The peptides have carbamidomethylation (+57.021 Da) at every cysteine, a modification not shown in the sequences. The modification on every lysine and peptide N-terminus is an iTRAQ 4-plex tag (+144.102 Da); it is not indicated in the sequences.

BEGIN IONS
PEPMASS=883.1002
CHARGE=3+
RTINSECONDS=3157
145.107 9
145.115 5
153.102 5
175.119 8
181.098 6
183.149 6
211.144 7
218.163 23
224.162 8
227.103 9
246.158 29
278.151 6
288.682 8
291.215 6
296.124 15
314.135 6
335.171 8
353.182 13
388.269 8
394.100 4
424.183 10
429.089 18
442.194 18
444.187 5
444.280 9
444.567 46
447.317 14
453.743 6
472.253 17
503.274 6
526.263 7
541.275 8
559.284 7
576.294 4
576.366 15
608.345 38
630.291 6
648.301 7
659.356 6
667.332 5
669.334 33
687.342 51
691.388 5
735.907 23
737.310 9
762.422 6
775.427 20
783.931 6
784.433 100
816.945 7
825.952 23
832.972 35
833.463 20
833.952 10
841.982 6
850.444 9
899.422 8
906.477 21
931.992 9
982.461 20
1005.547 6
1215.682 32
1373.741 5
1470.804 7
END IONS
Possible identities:
1. TPESQPDT(+79.97)PPGTPLVSQDEKR 99%
Modified residues: phosphorylation on T8
Molecular formula: C104[13C]6H180N29[15N]2O42P
Error: +0.2 ppm
Intensity explained: 72%
Bonds covered: 15 of 20
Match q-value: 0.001
Protein match: Bifunctional polynucleotide phosphatase/kinase (PNKP, Q96T60)
Residues: 111-131
Taxon: Homo sapiens
Order not fixed by the main ion series: P2-E3, P6-D7, G11-T12, P13-L14, S16-Q17
Fragment annotation:
145.107 → cleaved tag
175.119 → y1
183.149 → int PL-CO
211.144 → int PL
218.163 → a1
224.162 → y2 2+
227.103 → int PE
246.158 → b1
288.682 → y3 2+
296.124 → int PES-H2O
314.135 → int PES
353.182 → int PPGT
394.100 → int PDT(+79.97)
442.194 → int PESQ
447.317 → y2
453.743 → y6 2+
472.253 → b3
503.274 → y7 2+
541.275 → b4-H2O
559.284 → b4
576.366 → y3
608.345 → y9 2+
659.356 → a5
669.334 → b5-H2O
687.342 → b5
691.388 → y4
735.907 → y12 2+
775.427 → y13-H2O 2+
784.433 → y13 2+
825.952 → y14-H3PO4 2+
850.444 → prec-H3PO4 3+
899.422 → b7
906.477 → y6
931.992 → y16-H3PO4 2+
982.461 → b8-H3PO4
1005.547 → y7
1215.682 → y9
1373.741 → y11
1470.804 → y12

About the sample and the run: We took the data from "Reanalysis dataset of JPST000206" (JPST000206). Taxonomy: Homo sapiens. The digesting enzyme was trypsin. Data acquired on LTQ Orbitrap Velos.